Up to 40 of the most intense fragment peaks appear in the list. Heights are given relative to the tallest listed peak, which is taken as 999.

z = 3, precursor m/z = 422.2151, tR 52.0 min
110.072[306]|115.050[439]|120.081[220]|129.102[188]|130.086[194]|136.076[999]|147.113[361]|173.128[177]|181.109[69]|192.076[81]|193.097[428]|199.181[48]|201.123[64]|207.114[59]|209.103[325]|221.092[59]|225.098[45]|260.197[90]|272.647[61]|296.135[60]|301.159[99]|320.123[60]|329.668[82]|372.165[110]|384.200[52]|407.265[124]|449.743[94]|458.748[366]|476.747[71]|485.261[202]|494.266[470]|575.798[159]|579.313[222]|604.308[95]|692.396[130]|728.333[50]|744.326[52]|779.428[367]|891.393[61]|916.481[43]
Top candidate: GGYAHSLGDFIK (firm, 99%)
Formula: C58H85N15O17
Theoretical neutral mass: 1263.6248 Da
Precursor error: -1.0 ppm
Explained intensity: 91%
Bonds covered: 10 of 11
Source protein: Sulfotransferase domain-containing protein (Pden_5028, A1BC44)
Residues: 176-187
Organism: Paracoccus denitrificans
Order taken from the database: G8-D9
Annotation: 136.076 (imm(Y)), 494.266 (y9++), 115.050 (b2), 193.097 (int GY-CO), 779.428 (y7), 458.748 (y8++), 147.113 (y1), 209.103 (int AH), 110.072 (imm(H)), 579.313 (y5), 120.081 (imm(F)), 485.261 (y9-H2O++), 130.086 (y1-NH3), 129.102 (y1-H2O), 173.128 (int SL-CO), 575.798 (y10++), 692.396 (y6), 407.265 (y3), 372.165 (int YAH), 604.308 (y11++), 449.743 (y8-H2O++), 260.197 (y2), 181.109 (int AH-CO), 201.123 (int SL), 320.123 (int GDF), 296.135 (int AHS), 221.092 (int GY), 384.200 (y10+++), 225.098 (int HS), 916.481 (y8)

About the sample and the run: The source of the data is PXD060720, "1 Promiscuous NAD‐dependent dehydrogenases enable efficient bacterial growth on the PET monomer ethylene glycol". The sample under study is from Paracoccus denitrificans SD1. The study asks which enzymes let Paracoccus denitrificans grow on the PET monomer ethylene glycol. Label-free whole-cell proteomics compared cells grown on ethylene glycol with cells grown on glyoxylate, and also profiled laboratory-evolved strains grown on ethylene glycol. Sample conditions: material: cells. Proteolysis was carried out with trypsin. Instrument: Orbitrap Exploris 480, HCD.